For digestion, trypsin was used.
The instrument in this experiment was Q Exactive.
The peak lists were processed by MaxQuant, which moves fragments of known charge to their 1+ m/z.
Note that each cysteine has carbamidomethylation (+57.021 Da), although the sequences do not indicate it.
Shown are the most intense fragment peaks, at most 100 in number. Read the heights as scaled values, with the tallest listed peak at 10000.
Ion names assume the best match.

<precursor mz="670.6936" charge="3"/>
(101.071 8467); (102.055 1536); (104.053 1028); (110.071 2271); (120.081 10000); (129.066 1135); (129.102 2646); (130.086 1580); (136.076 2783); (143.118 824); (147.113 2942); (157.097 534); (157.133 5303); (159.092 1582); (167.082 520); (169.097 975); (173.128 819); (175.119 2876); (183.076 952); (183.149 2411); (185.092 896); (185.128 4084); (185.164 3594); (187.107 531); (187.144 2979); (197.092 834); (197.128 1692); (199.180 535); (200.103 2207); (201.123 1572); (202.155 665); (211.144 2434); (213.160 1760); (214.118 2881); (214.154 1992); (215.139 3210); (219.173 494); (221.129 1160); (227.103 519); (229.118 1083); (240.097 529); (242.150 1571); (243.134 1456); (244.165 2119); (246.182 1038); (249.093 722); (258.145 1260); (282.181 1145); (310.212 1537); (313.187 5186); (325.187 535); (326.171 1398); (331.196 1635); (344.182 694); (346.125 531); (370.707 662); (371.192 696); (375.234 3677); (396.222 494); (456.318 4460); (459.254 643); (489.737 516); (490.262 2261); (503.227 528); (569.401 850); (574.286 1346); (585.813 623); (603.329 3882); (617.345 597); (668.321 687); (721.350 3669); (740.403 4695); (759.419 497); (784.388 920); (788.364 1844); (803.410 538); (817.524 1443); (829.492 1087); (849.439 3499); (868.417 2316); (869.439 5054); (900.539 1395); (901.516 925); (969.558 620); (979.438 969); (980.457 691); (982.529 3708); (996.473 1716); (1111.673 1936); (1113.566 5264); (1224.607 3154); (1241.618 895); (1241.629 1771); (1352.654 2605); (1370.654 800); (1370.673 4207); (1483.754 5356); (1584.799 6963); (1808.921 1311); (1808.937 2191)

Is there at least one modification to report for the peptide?
No modification to report.

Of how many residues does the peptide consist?
17 residues long.

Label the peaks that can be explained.
101.07 immonium Q | 102.06 immonium E | 104.05 immonium M | 110.07 immonium H | 157.13 a2 | 175.12 y1 | 185.13 b2 | 313.19 b3 | 326.17 internal TLE-H2O | 344.18 internal TLE | 370.71 y6²⁺ | 371.19 internal LEQ | 375.23 y3 | 490.26 y4 | 740.40 y6 | 784.39 y13-NH3²⁺ | 849.44 y14²⁺ | 869.44 y7 | 982.53 y8 | 1113.57 y9 | 1224.61 y10-NH3 | 1241.63 y10 | 1352.65 y11-H2O | 1370.67 y11 | 1483.75 y12 | 1584.80 y13 | 1808.92 y15-NH3

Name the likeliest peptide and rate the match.
LAQLTLEQMLEHLDSLR
ID confidence: almost certain

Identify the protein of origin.
Integrator complex subunit 3 (ints3, Q1LXC9), residues 892 to 908.